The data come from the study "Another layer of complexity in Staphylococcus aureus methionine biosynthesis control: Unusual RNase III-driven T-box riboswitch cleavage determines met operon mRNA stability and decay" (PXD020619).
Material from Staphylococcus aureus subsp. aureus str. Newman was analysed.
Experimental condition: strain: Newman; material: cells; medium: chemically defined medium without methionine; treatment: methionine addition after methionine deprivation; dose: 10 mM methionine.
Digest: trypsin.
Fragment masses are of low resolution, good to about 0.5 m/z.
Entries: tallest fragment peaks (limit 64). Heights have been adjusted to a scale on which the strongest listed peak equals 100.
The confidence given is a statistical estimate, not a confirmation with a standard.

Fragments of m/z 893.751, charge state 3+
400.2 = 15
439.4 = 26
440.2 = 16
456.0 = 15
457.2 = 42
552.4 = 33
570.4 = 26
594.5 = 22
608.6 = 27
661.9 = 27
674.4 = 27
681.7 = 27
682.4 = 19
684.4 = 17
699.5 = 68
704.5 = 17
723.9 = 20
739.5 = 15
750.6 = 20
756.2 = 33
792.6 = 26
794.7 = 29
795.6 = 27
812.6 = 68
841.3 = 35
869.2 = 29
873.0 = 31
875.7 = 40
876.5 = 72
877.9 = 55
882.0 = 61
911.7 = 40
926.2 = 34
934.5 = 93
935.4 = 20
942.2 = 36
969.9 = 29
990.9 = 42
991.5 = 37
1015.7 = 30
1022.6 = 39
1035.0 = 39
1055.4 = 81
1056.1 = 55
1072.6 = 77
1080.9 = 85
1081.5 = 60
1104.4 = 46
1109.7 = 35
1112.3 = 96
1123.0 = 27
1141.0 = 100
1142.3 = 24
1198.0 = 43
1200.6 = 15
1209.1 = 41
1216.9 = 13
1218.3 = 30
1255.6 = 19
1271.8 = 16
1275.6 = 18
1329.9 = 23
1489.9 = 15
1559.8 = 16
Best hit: MLNSFDAAYHSLC(cam)EEVLEIGNTR(+10) - high, 90%
Chemical formula: C108[13C]6H177N27[15N]4O39S2 | Theoretical neutral mass: 2678.2344 Da | Share of listed intensity explained: 36% | Cleavages seen: 10 of 22 | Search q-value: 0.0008 | From protein: Thymidylate synthase (thyA, A6QGX8) | Organism: Staphylococcus aureus | Residues the ladder does not order: M1-L2, N3-L12, T22-R23
Explained peaks:
400.2 = 15 = y3
439.4 = 26 = y4-H2O
440.2 = 16 = unassigned
456.0 = 15 = unassigned
457.2 = 42 = y4
552.4 = 33 = unassigned
570.4 = 26 = y5
594.5 = 22 = unassigned
608.6 = 27 = unassigned
661.9 = 27 = unassigned
674.4 = 27 = unassigned
681.7 = 27 = unassigned
682.4 = 19 = y6-NH3
684.4 = 17 = unassigned
699.5 = 68 = y6
704.5 = 17 = unassigned
723.9 = 20 = unassigned
739.5 = 15 = unassigned
750.6 = 20 = unassigned
756.2 = 33 = b13++
792.6 = 26 = unassigned
794.7 = 29 = unassigned
795.6 = 27 = unassigned
812.6 = 68 = y7
841.3 = 35 = unassigned
869.2 = 29 = unassigned
873.0 = 31 = unassigned
875.7 = 40 = unassigned
876.5 = 72 = unassigned
877.9 = 55 = unassigned
882.0 = 61 = unassigned
911.7 = 40 = y8
926.2 = 34 = unassigned
934.5 = 93 = b16++
935.4 = 20 = unassigned
942.2 = 36 = unassigned
969.9 = 29 = unassigned
990.9 = 42 = b17++
991.5 = 37 = unassigned
1015.7 = 30 = unassigned
1022.6 = 39 = unassigned
1035.0 = 39 = unassigned
1055.4 = 81 = b18++
1056.1 = 55 = unassigned
1072.6 = 77 = unassigned
1080.9 = 85 = unassigned
1081.5 = 60 = unassigned
1104.4 = 46 = unassigned
1109.7 = 35 = unassigned
1112.3 = 96 = b19++
1123.0 = 27 = unassigned
1141.0 = 100 = b20++
1142.3 = 24 = unassigned
1198.0 = 43 = b21++
1200.6 = 15 = unassigned
1209.1 = 41 = unassigned
1216.9 = 13 = unassigned
1218.3 = 30 = y21++
1255.6 = 19 = unassigned
1271.8 = 16 = unassigned
1275.6 = 18 = unassigned
1329.9 = 23 = y11
1489.9 = 15 = unassigned
1559.8 = 16 = unassigned